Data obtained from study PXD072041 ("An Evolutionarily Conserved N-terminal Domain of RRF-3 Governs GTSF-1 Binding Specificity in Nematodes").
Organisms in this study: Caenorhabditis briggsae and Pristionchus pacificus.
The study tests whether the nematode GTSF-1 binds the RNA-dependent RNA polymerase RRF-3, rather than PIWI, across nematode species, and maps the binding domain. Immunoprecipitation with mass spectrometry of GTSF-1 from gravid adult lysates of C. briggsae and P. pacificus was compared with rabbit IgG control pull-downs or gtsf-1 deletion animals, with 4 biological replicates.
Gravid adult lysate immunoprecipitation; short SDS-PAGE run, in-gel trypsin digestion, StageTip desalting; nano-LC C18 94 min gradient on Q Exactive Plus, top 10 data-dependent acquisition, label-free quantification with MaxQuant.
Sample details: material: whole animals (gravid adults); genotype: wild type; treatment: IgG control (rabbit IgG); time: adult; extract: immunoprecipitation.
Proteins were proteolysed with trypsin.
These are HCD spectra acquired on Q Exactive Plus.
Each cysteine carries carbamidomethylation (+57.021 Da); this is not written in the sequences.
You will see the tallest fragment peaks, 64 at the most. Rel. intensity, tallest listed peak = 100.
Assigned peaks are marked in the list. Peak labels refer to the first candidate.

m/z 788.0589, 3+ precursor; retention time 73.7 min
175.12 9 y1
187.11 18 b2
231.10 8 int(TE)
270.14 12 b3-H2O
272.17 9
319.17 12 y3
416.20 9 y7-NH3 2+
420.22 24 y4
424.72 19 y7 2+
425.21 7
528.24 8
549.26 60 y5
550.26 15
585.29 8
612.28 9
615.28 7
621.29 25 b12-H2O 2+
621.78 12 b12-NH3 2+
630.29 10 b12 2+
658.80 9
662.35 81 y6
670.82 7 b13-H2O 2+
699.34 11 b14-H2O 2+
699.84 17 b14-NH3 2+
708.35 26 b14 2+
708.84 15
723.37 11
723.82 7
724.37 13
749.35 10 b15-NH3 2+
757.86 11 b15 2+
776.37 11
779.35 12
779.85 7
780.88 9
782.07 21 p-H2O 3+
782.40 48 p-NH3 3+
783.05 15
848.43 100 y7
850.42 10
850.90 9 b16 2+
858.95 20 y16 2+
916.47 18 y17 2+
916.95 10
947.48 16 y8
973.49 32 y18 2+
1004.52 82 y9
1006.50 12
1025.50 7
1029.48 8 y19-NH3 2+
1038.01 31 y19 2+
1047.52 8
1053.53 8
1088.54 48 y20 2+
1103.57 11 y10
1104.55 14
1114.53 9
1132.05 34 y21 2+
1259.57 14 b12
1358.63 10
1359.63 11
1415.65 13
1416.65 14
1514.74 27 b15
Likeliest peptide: VSTENN[Deamidated]GRPTTTVGVWIETGSR
Confidence: probable
Modified residues: deamidation on N6; Molecular formula: C99H160N30O37; Explained intensity: 75%; Backbone bonds with an ion: 15 of 21; Protein: Ucr-1 (WBGene00111182, A0A2A6CQV5); Protein's organism: Pristionchus pacificus; Measured neutral mass: 2361.155 Da; Order not shown by the fragments: G7-T12, G20-S21